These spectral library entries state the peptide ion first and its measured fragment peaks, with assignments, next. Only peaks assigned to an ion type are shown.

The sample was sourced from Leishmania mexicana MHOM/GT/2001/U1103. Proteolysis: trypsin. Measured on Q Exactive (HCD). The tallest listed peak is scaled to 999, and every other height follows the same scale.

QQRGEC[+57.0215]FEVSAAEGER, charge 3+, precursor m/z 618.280
187.071	61	int. GE
201.087	46	int. AE
230.114	28	int. SAA
258.110	26	int. AEG
277.119	81	int. FE
308.105	26	int. C[+57.0215]F
344.154	97	y3-NH3
361.183	303	y3
371.158	77	b6-H2O^2+
380.164	61	b6^2+
453.219	26	b4-NH3
473.199	67	y4-NH3
490.226	138	y4
509.212	71	b8-H2O^2+
518.219	28	b8^2+
544.237	25	y5-NH3
561.263	382	y5
571.296	48	a5
581.279	44	b5-H2O
582.261	169	b5-NH3
599.289	181	b5
632.299	310	y6
701.327	68	y7-H2O
719.332	999	y7
731.322	50	a6
742.294	178	b6-NH3
759.317	191	b6
800.388	44	y8-H2O
818.400	374	y8
878.390	140	a7
906.386	147	b7
929.427	65	y9-H2O
947.447	107	y9
1007.434	140	a8
1018.414	118	b8-NH3
1035.431	273	b8
1094.506	25	y10
P(correct): 0.99